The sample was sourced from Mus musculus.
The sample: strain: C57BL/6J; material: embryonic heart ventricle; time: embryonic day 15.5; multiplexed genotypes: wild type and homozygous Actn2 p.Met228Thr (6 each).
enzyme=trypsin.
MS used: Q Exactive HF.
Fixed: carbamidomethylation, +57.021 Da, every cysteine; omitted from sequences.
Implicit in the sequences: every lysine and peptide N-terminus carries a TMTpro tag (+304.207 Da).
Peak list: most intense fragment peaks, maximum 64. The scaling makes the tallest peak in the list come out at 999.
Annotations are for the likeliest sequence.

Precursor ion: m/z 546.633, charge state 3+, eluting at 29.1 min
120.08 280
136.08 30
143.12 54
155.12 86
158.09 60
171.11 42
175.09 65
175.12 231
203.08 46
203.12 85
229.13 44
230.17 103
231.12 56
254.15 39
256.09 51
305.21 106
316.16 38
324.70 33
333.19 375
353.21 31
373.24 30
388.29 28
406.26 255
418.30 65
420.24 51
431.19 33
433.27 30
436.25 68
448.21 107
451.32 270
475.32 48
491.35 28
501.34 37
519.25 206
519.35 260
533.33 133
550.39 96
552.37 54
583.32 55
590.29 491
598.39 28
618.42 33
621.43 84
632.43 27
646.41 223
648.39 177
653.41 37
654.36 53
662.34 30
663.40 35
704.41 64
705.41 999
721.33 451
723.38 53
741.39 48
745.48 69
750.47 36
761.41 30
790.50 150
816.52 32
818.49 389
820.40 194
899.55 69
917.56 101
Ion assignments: 175.12 = y1 | 333.19 = y3 | 448.21 = y4 | 519.25 = y5 | 590.29 = y6 | 721.33 = y7 | 820.40 = y8 | 406.26 = b1 | 519.35 = b2 | 648.39 = b3 | 705.41 = b4 | 818.49 = b5 | 917.56 = b6 | 158.09 = y1-17 | 229.13 = y2-17 | 316.16 = y3-17 | 431.19 = y4-17 | 501.34 = b2-18 | 899.55 = b6-18 | 491.35 = a2 | 790.50 = a5 | 143.12 = int. GI-28 | 171.11 = int. GI | 175.09 = int. MA-28 | 203.08 = int. MA | 203.12 = int. VM-28 | 231.12 = int. VM | 305.21 = tag ion
Proposed peptide: TIEGIVMAADSAR
Confidence in the match: 0.99
Modifications: only the fixed ones
Molecular formula: C63[13C]7H121N17[15N]2O23S
Calculated mass: 1636.8779 Da
Backbone bonds with an ion: 11 of 12
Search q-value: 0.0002
Source protein: Sarcalumenin (Srl, Q7TQ48)
Location: 144-156
Taxon: Mus musculus
Neutral mass: 1636.877 Da
Probable co-eluting peptide: MFASFPTTK (3+), giving 451.32 = y1 | 552.37 = y2 | 583.32 = b2 | 653.41 = y3 | 654.36 = b3 | 741.39 = b4 | 750.47 = y4